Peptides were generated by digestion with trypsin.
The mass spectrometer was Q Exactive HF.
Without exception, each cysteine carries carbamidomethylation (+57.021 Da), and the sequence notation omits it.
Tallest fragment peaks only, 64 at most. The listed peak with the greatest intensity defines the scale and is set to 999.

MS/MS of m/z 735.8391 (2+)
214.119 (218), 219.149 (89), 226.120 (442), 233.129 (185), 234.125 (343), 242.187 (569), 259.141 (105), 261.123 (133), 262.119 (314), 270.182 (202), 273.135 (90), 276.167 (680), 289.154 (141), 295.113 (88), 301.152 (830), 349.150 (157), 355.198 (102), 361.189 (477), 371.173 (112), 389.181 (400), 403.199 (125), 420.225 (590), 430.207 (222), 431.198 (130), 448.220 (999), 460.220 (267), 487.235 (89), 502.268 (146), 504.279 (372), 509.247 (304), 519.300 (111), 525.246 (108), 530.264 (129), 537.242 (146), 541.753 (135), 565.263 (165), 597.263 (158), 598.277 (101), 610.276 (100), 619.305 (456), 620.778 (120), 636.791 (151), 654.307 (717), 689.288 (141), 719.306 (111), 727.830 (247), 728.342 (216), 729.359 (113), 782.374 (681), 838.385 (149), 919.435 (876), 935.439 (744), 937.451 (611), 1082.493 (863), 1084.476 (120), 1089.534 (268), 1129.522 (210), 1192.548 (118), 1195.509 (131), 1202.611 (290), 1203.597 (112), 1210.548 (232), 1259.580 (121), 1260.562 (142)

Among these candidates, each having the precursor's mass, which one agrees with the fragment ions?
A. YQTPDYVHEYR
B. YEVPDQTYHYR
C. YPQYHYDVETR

C, sequence YPQYHYDVETR. Matching the b and y ions to the spectrum gives 1 for A, 1 for B and 13 for C.

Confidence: confident
Annotation: 919.435 -> y7+, 1082.493 -> y8+, 301.152 -> y5-H2O++, 654.307 -> y10++, 782.374 -> y6+, 276.167 -> y2+, 361.189 -> a3+, 619.305 -> y5+, 226.120 -> internal-PQ, 389.181 -> b3+, 504.279 -> y4+, 460.220 -> y7++, 1210.548 -> y9+, 233.129 -> a2+, 597.263 -> y9-NH3++, 541.753 -> y8++, 261.123 -> b2+, 1195.509 -> b9+, 1192.548 -> y9-H2O+, 371.173 -> b3-H2O+, 259.141 -> y2-NH3+